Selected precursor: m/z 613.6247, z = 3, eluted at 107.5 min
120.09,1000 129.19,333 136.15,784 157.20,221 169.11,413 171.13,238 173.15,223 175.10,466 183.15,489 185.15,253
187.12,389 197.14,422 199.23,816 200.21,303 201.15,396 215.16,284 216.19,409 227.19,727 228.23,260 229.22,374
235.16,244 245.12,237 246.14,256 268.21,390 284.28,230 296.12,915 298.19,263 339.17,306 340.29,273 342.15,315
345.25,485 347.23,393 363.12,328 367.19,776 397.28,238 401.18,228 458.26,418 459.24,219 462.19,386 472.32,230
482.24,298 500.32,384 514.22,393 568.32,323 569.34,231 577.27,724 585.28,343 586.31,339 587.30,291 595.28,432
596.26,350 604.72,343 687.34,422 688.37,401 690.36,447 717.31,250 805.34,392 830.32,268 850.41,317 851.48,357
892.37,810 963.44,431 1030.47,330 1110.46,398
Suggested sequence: (pyro)-ELAAFSQFASDLDDATR (favoured)
Precursor neutral mass: 1837.852 Da
Peak assignments: 175.10: y1 | 347.23: y3 | 462.19: y4 | 577.27: y5 | 690.36: y6 | 805.34: y7 | 892.37: y8 | 963.44: y9 | 482.24: y9++ | 1110.46: y10 | 296.12: b3 | 367.19: b4 | 514.22: b5 | 197.14: a2 | 268.21: a3 | 120.09: F immonium

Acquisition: The sample material stems from Salmonella phage SPN3US. Sample conditions: material: cells; medium: M9CA medium with glucose. Enzymatic digestion was performed using trypsin. Recorded on Orbitrap Fusion Lumos. Low-resolution MS/MS; allow 0.5 m/z on fragment masses.